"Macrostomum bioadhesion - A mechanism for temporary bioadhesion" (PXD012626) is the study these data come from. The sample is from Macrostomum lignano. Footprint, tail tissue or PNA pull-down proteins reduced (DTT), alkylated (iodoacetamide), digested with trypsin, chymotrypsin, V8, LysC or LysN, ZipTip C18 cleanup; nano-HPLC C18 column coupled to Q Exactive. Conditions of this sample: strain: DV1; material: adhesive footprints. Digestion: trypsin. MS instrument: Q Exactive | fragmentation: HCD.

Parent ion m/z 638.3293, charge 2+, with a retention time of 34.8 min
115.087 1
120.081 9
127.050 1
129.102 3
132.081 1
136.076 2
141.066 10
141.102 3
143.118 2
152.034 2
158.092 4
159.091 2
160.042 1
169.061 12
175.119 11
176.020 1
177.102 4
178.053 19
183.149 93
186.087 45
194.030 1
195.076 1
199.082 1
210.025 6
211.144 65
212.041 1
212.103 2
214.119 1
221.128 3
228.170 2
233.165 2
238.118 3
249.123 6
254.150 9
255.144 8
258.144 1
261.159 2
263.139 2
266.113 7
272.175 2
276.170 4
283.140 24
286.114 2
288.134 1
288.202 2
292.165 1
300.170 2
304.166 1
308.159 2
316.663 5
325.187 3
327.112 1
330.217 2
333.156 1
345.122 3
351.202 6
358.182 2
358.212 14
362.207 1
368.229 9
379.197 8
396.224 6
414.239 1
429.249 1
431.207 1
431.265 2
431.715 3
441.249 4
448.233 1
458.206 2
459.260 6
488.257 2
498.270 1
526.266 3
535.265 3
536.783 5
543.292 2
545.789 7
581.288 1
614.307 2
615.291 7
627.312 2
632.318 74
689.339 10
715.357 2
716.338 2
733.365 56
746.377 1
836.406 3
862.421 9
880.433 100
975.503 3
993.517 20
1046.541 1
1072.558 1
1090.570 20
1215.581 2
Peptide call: ANPLFTPSC[Carbamidomethyl]IR, 99%
Mods: carbamidomethylation on C9
Molecular formula: C56H90N16O16S
Monoisotopic mass: 1274.6441 Da
Matched intensity: 83%
Neutral mass: 1274.644 Da
Matched peaks: 175.119 y1, 288.202 y2, 448.233 y3, 535.265 y4, 632.318 y5, 316.663 y5^2, 733.365 y6, 880.433 y7, 993.517 y8, 1090.570 y9, 545.789 y9^2, 186.087 b2, 283.140 b3, 396.224 b4, 543.292 b5, 431.207 y3-17, 614.307 y5-18, 615.291 y5-17, 715.357 y6-18, 716.338 y6-17, 358.182 y6-18^2, 862.421 y7-18, 431.715 y7-18^2, 975.503 y8-18, 488.257 y8-18^2, 1072.558 y9-18, 536.783 y9-18^2, 169.061 b2-17, 266.113 b3-17, 379.197 b4-17, 526.266 b5-17, 627.312 b6-17, 158.092 a2, 255.144 a3, 368.229 a4, 183.149 int PL-28, 211.144 int PL, 212.103 int NP, 221.128 int FT-28, 233.165 int LF-28, 249.123 int FT, 261.159 int LF, 325.187 int NPL, 327.112 int PSC[Carbamidomethyl]-18, 345.122 int PSC[Carbamidomethyl], 358.212 int PLF, 362.207 int LFT, 458.206 int PSC[Carbamidomethyl]I, 459.260 int PLFT, 120.081 imm. F